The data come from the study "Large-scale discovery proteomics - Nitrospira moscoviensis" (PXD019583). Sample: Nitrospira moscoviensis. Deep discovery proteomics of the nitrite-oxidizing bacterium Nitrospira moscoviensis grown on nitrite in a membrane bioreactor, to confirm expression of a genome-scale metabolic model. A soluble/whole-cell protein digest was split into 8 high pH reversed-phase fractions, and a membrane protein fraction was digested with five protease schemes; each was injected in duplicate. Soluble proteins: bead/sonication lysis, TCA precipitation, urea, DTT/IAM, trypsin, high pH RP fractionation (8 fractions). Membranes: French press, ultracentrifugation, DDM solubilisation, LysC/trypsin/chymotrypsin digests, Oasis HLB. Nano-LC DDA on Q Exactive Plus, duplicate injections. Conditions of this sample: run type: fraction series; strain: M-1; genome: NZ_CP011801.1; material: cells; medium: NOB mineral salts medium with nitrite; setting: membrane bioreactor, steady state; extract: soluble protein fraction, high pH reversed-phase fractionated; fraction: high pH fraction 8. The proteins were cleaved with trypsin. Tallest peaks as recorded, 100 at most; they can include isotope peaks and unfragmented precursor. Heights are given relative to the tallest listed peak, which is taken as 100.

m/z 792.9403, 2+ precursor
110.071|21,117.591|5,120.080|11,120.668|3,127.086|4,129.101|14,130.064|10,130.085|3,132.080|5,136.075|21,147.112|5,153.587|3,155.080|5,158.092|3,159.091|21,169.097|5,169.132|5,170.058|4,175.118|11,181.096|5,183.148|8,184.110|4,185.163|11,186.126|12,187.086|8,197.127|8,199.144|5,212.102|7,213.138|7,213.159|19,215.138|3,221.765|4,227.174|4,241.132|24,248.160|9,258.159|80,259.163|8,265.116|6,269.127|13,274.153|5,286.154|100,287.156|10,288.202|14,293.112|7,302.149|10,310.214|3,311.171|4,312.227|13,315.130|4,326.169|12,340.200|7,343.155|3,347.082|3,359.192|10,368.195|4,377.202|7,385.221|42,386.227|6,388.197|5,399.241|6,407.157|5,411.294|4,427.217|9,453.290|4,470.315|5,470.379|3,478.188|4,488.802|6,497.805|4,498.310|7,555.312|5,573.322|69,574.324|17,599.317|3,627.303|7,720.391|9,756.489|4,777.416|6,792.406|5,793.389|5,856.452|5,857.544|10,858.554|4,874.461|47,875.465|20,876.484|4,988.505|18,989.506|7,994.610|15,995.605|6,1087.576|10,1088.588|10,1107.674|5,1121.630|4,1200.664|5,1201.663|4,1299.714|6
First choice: WVVLVNPGFPVETK
Confidence: confident
Elemental formula: C77H117N17O19
Theoretical neutral mass: 1583.8712 Da
Precursor error: -3.2 ppm
Matched intensity: 66%
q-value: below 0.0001
From protein: 4-diphosphocytidyl-2-C-methyl-D-erythritol kinase (ispE, A0A0K2G7X7)
Taxon: Nitrospira moscoviensis
Explained peaks:
- b2, 286.154
- a2, 258.159
- y5, 573.322
- y8, 874.461
- b3, 385.221
- immonium W, 159.091
- y8 isotope, 875.465
- internal VL, 213.159
- y9, 988.505
- y5 isotope, 574.324
- y1-H2O, 129.101
- internal VVL, 312.227
- internal PVE, 326.169
- immonium F, 120.080
- internal VL-CO, 185.163
- y10 isotope, 1088.588
- internal PGF, 302.149
- y10, 1087.576
- b2 isotope, 287.156
- y3-H2O, 359.192
- internal PVET, 427.217
- y6, 720.391
- y2, 248.160
- internal PV, 197.127
- a2 isotope, 259.163
- y9 isotope, 989.506
- b4, 498.310
- y3, 377.202
- internal NP, 212.102
- y7, 777.416
- y12, 1299.714
- b3 isotope, 386.227
- internal VV, 199.144
- y5-H2O, 555.312
- y1, 147.112
- y8-H2O, 856.452
- y11, 1200.664
- internal PV-CO, 169.132
- internal PG, 155.080
- internal VNP, 311.171
- internal VVLV, 411.294
- y11 isotope, 1201.663
- internal VNPG, 368.195
- internal PG-CO, 127.086
- y1-NH3, 130.085